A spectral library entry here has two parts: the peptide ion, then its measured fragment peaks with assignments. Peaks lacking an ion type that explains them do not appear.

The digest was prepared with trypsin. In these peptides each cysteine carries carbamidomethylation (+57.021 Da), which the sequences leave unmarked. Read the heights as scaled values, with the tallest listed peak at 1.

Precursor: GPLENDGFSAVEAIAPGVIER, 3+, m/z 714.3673
#1 84.04, 0.05 [imm E-H2O]
#2 86.10, 0.20 [imm L/I]
#3 102.06, 0.03 [imm E]
#4 120.08, 0.07 [imm F]
#5 127.09, 0.04 [a2]
#6 155.08, 0.19 [b2]
#7 158.09, 0.03 [y1-NH3]
#8 175.12, 0.22 [y1]
#9 183.15, 0.05 [internal-PL-CO]
#10 185.13, 0.03 [internal-AI]
#11 201.08, 0.03 [internal-EA]
#12 201.12, 0.02 [internal-VE-CO]
#13 211.14, 0.03 [internal-PL]
#14 215.14, 0.03 [internal-LE-CO]
#15 226.12, 0.03 [internal-APG]
#16 229.12, 0.07 [internal-VE]
#17 230.07, 0.03 [internal-ND]
#18 243.13, 0.06 [internal-LE]
#19 254.15, 0.23 [internal-PGV]
#20 268.16, 0.06 [b3]
#21 287.09, 0.03 [internal-NDG]
#22 287.14, 0.07 [y2-NH3]
#23 300.16, 0.05 [internal-AVE]
#24 304.16, 0.03 [y2]
#25 314.17, 0.02 [internal-EAI]
#26 325.18, 0.04 [internal-APGV]
#27 340.18, 0.08 [internal-PLE]
#28 367.23, 0.06 [internal-PGVI]
#29 397.21, 0.07 [b4]
#30 400.22, 0.06 [y3-NH3]
#31 417.24, 0.09 [y3]
#32 494.23, 0.03 [b5-NH3]
#33 496.28, 0.05 [internal-PGVIE]
#34 511.25, 0.03 [b5]
#35 516.31, 0.05 [y4]
#36 569.26, 0.03 [internal-PLEND]
#37 573.33, 0.26 [y5]
#38 609.25, 0.03 [b6-NH3]
#39 626.29, 0.06 [b6]
#40 652.38, 0.03 [y6-H2O]
#41 653.36, 0.13 [y6-NH3]
#42 665.29, 0.03 [b7-H2O]
#43 666.27, 0.03 [b7-NH3]
#44 670.39, 1.00 [y6]
#45 723.42, 0.05 [y7-H2O]
#46 724.41, 0.04 [y7-NH3]
#47 741.43, 0.55 [y7]
#48 812.36, 0.04 [b8-H2O]
#49 830.37, 0.06 [b8]
#50 854.52, 0.22 [y8]
#51 899.38, 0.08 [b9-H2O]
#52 917.41, 0.07 [b9]
#53 925.56, 0.18 [y9]
#54 970.43, 0.09 [b10-H2O]
#55 988.45, 0.13 [b10]
#56 1036.59, 0.03 [y10-H2O]
#57 1054.60, 0.11 [y10]
#58 1087.51, 0.03 [b11]
#59 1216.57, 0.03 [b12]
#60 1287.58, 0.02 [b13]
Certainty: very strong

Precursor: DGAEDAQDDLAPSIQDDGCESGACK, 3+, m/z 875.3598
#1 84.08, 0.14 [imm K-NH3]
#2 86.09, 0.59 [imm L/I]
#3 101.07, 0.17 [imm Q]
#4 147.11, 0.18 [y1]
#5 173.05, 0.32 [b2]
#6 216.10, 0.15 [a3]
#7 226.08, 0.14 [b3-H2O]
#8 244.09, 0.50 [b3]
#9 290.12, 0.18 [y2-NH3]
#10 298.10, 0.25 [internal-AED-H2O]
#11 307.14, 1.00 [y2]
#12 315.13, 0.23 [internal-DAQ]
#13 316.11, 0.12 [internal-AED]
#14 355.13, 0.26 [b4-H2O]
#15 359.12, 0.23 [internal-QDD]
#16 373.14, 0.25 [b4]
#17 378.19, 0.18 [y3]
#18 415.19, 0.12 [internal-DDLA]
#19 430.15, 0.22 [internal-DAQD]
#20 435.20, 0.60 [y4]
#21 444.20, 0.14 [internal-SIQD]
#22 470.15, 0.34 [b5-H2O]
#23 488.17, 0.20 [b5]
#24 522.24, 0.85 [y5]
#25 541.20, 0.14 [b6-H2O]
#26 541.26, 0.14 [internal-PSIQD]
#27 559.21, 0.22 [b6]
#28 633.27, 0.20 [y6-H2O]
#29 651.27, 0.30 [y6]
#30 656.29, 0.11 [internal-PSIQDD]
#31 802.29, 0.10 [b8]
#32 811.32, 0.11 [y7]
#33 868.35, 0.60 [y8]
#34 917.33, 0.11 [b9]
#35 983.38, 0.31 [y9]
#36 1098.40, 0.39 [y10]
#37 1208.47, 0.12 [y11-H2O]
#38 1209.45, 0.36 [y11-NH3]
#39 1226.48, 0.23 [y11]
#40 1339.52, 0.14 [y12]
Certainty: very strong

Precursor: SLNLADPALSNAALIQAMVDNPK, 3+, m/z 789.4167
#1 86.10, 0.70 [imm L/I]
#2 129.10, 0.29 [y1-H2O]
#3 173.12, 1.00 [a2]
#4 183.11, 0.23 [b2-H2O]
#5 201.12, 0.70 [b2]
#6 244.17, 0.41 [y2]
#7 282.18, 0.23 [internal-PAL]
#8 313.18, 0.40 [internal-IQA]
#9 315.16, 0.29 [b3]
#10 331.15, 0.23 [internal-QAM]
#11 341.19, 0.35 [y3-NH3]
#12 456.21, 0.18 [y4-NH3]
#13 499.29, 0.18 [b5]
#14 572.28, 0.18 [y5]
#15 703.34, 0.23 [y6]
#16 782.41, 0.29 [b8]
#17 902.45, 0.23 [y8]
#18 961.50, 0.06 [y19-NH3++]
#19 1015.54, 0.35 [y9]
#20 1096.54, 0.12 [b11]
#21 1150.56, 0.12 [b12-NH3]
#22 1238.61, 0.12 [b13]
#23 1384.75, 0.12 [y13]
Certainty: very strong

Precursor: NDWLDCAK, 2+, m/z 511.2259
#1 86.10, 1.00 [imm L/I]
#2 88.04, 0.22 [imm D]
#3 129.10, 0.22 [y1-H2O]
#4 147.11, 0.22 [y1]
#5 159.09, 0.70 [imm W]
#6 202.08, 0.20 [a2]
#7 218.15, 0.45 [y2]
#8 230.08, 0.25 [b2]
#9 361.15, 0.20 [y3-NH3]
#10 378.18, 0.89 [y3]
#11 389.15, 0.12 [internal-LDC]
#12 415.20, 0.22 [internal-DWL]
#13 493.21, 0.60 [y4]
#14 530.22, 0.89 [internal-DWLD]
#15 606.30, 0.87 [y5]
#16 775.34, 0.12 [y6-NH3]
#17 792.39, 0.20 [y6]
Certainty: very strong